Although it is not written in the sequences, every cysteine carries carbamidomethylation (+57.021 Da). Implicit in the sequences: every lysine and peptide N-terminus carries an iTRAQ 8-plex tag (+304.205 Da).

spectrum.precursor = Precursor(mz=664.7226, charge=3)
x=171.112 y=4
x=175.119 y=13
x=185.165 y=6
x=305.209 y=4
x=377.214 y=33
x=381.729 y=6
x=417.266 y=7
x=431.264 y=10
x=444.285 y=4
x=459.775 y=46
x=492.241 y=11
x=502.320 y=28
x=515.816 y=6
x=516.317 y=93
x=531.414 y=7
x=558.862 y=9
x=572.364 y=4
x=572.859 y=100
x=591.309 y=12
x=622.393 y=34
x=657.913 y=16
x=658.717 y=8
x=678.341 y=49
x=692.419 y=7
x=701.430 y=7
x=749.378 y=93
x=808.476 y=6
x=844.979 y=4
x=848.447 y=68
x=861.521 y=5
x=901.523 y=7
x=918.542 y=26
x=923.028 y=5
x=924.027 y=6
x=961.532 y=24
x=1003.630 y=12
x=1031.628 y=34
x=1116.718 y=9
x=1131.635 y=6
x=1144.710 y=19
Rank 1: RPFGVGLLVASVDTTR, near certain
PTMs: only the fixed ones
Chemical formula: C82[13C]7H150N25[15N]O25
Mass error: -0.5 ppm
Intensity explained: 89%
Bonds covered: 11 of 15
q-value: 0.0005
Protein match: Uncharacterized protein (PTTT1_LOCUS10395, A0A8J9S234)
Residues: 105-120
Precursor neutral mass: 1991.146 Da
Annotated peaks:
internal-GL 171.112
y1 175.119
y3 377.214
b4^2 381.729
b5^2 431.264
b6^2 459.775
y4 492.241
b7^2 516.317
b8^2 572.859
y5 591.309
b9^2 622.393
b10^2 657.913
prec-H2O^3 658.717
y6 678.341
b11-H2O^2 692.419
b11^2 701.430
y7 749.378
b13^2 808.476
y8 848.447
b5 861.521
b6-NH3 901.523
b6 918.542
y9 961.532
a7 1003.630
b7 1031.628
a8 1116.718
y11 1131.635
b8 1144.710

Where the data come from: The sample was taken from Phaeodactylum tricornutum. Conditions of this sample: material: cells. The protease here was trypsin. Acquisition instrument: LTQ Orbitrap Velos.